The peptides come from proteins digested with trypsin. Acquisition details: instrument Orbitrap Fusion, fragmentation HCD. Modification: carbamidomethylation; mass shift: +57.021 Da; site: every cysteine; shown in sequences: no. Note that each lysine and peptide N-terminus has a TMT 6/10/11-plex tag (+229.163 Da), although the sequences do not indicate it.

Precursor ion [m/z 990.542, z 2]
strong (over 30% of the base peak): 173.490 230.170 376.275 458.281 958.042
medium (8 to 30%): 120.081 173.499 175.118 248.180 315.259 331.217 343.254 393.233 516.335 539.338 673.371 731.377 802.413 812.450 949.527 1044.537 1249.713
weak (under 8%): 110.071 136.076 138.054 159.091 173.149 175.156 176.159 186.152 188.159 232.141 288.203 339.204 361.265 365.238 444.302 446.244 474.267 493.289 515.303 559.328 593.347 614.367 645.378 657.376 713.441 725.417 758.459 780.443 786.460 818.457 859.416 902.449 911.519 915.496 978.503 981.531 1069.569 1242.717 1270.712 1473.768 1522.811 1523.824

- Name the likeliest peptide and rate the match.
  IN(deam)GSEPLQVSWYK
ID confidence: high

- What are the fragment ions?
  136.076,Imm-Y
159.091,Imm-W
230.170,cleaved tag
315.259,a1+
339.204,internal PLQ
343.254,b1+
376.275,y1+
458.281,b2+
515.303,b3+
539.338,y2+
725.417,y3+
731.377,b5+
812.450,y4+
911.519,y5+
981.531,parent-H2O++
1069.569,b8+
1249.713,y8+
1522.811,y11+
1523.824,y11+ isotope